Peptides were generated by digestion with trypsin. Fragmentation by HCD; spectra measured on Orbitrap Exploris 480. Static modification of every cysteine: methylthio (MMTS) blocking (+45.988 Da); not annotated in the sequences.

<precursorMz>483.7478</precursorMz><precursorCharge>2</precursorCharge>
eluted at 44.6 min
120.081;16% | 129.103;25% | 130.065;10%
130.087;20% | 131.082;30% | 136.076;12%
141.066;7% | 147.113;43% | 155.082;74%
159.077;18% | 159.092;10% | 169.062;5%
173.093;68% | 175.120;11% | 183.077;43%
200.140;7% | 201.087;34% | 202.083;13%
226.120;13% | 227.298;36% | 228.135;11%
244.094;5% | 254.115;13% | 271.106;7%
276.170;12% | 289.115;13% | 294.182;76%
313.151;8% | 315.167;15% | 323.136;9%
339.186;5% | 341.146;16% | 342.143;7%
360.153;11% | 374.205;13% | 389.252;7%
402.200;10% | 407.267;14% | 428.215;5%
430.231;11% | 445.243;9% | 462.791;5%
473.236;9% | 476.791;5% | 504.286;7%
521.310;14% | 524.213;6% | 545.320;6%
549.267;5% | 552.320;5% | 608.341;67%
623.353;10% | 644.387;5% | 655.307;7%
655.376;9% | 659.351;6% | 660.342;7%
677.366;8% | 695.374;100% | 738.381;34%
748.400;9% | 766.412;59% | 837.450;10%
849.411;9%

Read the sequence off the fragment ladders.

Since the precursor at m/z 483.7478 has charge 2+, its neutral mass is 965.481 Da.

y series, read from the C-terminus, starting from water plus a proton (19.018):
y1 147.113: +128.095 = K
y2 294.182: +147.069 = F
y3 407.267: +113.085 = L/I
y4 521.310: +114.043 = N
y5 608.341: +87.031 = S
y6 695.374: +87.033 = S
y7 766.412: +71.038 = A
y8 837.450: +71.038 = A
From the last y ion to the intact peptide (MH+): 129.04 = E

EAASSNIFK is the matched peptide, and its calculated mass is 965.482 Da. The ladders do not distinguish L from I.

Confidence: almost certain
Labelled peaks: [(695.374, "y6"), (294.182, "y2"), (173.093, "a2"), (608.341, "y5"), (766.412, "y7"), (183.077, "b2-H2O"), (147.113, "y1"), (201.087, "b2"), (131.082, "int. AS-CO"), (129.103, "y1-H2O"), (130.087, "y1-NH3"), (159.077, "int. AS"), (341.146, "b4-H2O"), (120.081, "Imm-F"), (315.167, "int. SNI"), (407.267, "y3"), (521.310, "y4"), (202.083, "int. SN"), (254.115, "b3-H2O"), (289.115, "int. SSN"), (276.170, "y2-H2O"), (228.135, "int. NI"), (360.153, "int. ASSN"), (837.450, "y8"), (402.200, "int. SSNI"), (748.400, "y7-H2O"), (677.366, "y6-H2O"), (271.106, "int. SSN-H2O"), (655.307, "b7-H2O"), (504.286, "y4-NH3"), (141.066, "int. AS-H2O"), (200.140, "int. NI-CO"), (339.186, "y6-H2O++")]